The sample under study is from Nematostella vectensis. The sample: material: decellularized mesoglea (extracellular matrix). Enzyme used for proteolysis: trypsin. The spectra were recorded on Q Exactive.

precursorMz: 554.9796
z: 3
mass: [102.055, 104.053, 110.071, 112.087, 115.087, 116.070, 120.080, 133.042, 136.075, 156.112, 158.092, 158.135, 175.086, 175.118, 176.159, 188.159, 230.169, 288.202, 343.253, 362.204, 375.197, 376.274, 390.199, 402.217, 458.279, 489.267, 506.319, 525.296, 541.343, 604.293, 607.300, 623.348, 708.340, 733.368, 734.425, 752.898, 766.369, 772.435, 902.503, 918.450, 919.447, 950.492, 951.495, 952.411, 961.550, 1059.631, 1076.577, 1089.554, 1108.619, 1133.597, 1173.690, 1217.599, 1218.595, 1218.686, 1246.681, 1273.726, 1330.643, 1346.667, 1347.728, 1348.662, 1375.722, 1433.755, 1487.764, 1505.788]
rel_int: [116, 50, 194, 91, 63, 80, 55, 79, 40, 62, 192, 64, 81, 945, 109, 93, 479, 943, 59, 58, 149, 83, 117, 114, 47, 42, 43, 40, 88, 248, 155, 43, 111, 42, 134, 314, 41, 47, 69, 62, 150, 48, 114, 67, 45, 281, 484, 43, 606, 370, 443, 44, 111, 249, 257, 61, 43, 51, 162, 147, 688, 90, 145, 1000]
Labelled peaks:
m/z 175.118: y1 +R
m/z 288.202: y2 +I
m/z 1059.631: y7
m/z 1273.726: y9 +VD
m/z 390.199: b1 +(tmt)-C(cam)
m/z 489.267: b2 +V
m/z 604.293: b3 +D
m/z 961.550: b4 +K(tmt)
m/z 1076.577: b5 +D
m/z 1133.597: b6 +G
m/z 1246.681: b7 +I
m/z 1375.722: b8 +E
m/z 158.092: y1-NH3
m/z 362.204: a1
m/z 1218.686: a7
m/z 1347.728: a8
m/z 102.055: E immonium
m/z 112.087: R-NH3 immonium
m/z 133.042: C(cam) immonium
m/z 230.169: cleaved tag
Peptide call: (tmt)-C(cam)VDK(tmt)DGIEIR
Chance of being right: 99%
Alternative assignments: none
Bonds covered: 9 of 9
Protein: Thyroglobulin type-1 domain-containing protein (NEMVEDRAFT_v1g107313, A7S7C3)
Taxon: Nematostella vectensis
Neutral mass: 1661.917 Da
Specificity: one end was not made by the enzyme